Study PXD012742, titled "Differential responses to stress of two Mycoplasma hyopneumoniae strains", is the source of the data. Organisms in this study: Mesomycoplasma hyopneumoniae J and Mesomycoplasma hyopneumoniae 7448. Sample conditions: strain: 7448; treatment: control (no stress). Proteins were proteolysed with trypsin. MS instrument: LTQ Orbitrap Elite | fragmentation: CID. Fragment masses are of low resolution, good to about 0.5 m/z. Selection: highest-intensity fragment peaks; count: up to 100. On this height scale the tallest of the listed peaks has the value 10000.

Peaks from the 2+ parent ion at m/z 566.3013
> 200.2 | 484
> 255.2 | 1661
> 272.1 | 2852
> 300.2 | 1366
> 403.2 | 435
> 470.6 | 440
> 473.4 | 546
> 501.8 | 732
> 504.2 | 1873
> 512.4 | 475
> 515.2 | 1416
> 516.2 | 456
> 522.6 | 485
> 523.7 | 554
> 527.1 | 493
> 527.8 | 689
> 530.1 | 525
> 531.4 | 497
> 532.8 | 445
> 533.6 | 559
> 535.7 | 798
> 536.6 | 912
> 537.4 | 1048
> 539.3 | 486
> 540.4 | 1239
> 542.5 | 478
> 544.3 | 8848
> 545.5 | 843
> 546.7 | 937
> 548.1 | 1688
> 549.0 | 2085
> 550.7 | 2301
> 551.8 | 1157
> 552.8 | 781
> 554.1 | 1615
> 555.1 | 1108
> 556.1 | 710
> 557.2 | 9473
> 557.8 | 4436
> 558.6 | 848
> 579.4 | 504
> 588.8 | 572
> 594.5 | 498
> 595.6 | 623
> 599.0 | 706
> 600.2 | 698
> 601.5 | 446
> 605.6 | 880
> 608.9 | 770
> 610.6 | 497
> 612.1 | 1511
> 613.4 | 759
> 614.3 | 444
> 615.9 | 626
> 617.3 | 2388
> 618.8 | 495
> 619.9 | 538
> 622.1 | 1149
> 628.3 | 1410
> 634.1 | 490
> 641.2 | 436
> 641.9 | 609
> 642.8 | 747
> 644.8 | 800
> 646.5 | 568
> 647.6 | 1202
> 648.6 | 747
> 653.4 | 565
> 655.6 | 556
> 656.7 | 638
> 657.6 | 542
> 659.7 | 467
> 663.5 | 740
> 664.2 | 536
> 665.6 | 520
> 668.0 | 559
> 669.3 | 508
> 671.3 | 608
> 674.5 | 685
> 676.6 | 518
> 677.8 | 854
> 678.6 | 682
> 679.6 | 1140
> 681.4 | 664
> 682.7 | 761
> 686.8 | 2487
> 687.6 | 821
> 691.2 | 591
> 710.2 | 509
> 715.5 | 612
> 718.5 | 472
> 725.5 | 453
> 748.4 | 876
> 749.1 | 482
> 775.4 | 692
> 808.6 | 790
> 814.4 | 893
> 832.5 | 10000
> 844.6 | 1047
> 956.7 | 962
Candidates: {"WLGGTLTNNR": "99%"}
Chemical formula: C49H78N16O15; Theoretical neutral mass: 1130.5833 Da; Error: +4.2 ppm; Share of listed intensity explained: 29%; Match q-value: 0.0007; Protein: Small ribosomal subunit protein uS2 (rpsB, Q4AAW8); Neutral mass: 1130.588 Da; Stretches of unproven order: W1-L2, G4-T5, N8-R10
Identified fragments:
  832.5 y8
  557.2 p-H2O++
  272.1 a2 or y2-NH3
  617.3 y5
  504.2 y4
  515.2 b5
  628.3 b6
  300.2 b2
  814.4 y8-H2O
  775.4 y7
  516.2 b5 isotope
  403.2 y3